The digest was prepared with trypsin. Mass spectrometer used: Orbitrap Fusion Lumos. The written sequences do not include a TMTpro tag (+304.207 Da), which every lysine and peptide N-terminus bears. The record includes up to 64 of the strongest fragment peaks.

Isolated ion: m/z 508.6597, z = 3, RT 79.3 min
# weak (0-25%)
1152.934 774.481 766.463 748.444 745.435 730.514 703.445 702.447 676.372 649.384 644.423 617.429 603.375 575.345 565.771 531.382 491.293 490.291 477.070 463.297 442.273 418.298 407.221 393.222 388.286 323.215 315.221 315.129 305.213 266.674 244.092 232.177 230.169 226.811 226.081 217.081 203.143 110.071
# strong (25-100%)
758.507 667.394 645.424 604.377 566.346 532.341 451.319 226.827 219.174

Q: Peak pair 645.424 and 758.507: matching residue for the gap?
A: Difference 113.083, in line with leucine or isoleucine (L/I) (residue mass 113.084).

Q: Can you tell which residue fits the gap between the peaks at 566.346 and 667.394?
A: With a residue mass of 101.048, threonine (T) matches the gap of 101.048.

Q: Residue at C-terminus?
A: Lysine (K)

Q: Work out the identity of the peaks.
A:
ion	m/z
internal TD	217.081
intact tag	305.213
b1	418.298
y1	451.319
b2	532.341
y2	566.346
a3	617.429
b3	645.424
y3-H2O	649.384
y3	667.394
a4	730.514
y4-H2O	748.444
b4	758.507
y4	766.463

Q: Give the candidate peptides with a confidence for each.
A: LNLLVTDK [0.99]

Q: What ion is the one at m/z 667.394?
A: Ion y3 is the peak at m/z 667.394: the last 3 residues (TDK), charge 1+.